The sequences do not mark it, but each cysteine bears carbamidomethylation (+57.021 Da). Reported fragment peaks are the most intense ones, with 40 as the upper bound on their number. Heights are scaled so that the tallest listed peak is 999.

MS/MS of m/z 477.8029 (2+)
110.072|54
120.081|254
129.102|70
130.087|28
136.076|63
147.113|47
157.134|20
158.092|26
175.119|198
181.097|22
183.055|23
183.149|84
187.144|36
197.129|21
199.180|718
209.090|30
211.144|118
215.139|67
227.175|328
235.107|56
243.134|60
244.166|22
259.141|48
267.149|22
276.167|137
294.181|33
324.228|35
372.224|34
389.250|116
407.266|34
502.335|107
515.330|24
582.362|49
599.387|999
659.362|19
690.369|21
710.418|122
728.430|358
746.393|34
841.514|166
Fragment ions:
y1-NH3	158.092
y1	175.119
int(PL-CO)	183.149
int(IT-CO)	187.144
int(IT-H2O)	197.129
a2	199.180
int(PL)	211.144
int(IT)	215.139
b2	227.175
int(LE)	243.134
y2-NH3	259.141
y2	276.167
int(PLI)	324.228
y3-NH3	372.224
y3	389.250
y4	502.335
y5-NH3	582.362
y5	599.387
y6-H2O	710.418
y6	728.430
y7	841.514
Interpretation: ILEPLITR 99%
Mods: none | Intensity explained: 81% | Cleavages seen: 7 of 7 | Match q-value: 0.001 | Measured neutral mass: 953.591 Da | Order not fixed by the main ion series: none

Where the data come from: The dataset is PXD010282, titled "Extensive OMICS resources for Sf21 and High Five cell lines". Species listed for the study: Spodoptera frugiperda and Trichoplusia ni. Digestion protease: trypsin. Fragments with a clear isotope pattern were recalculated as singly charged ions.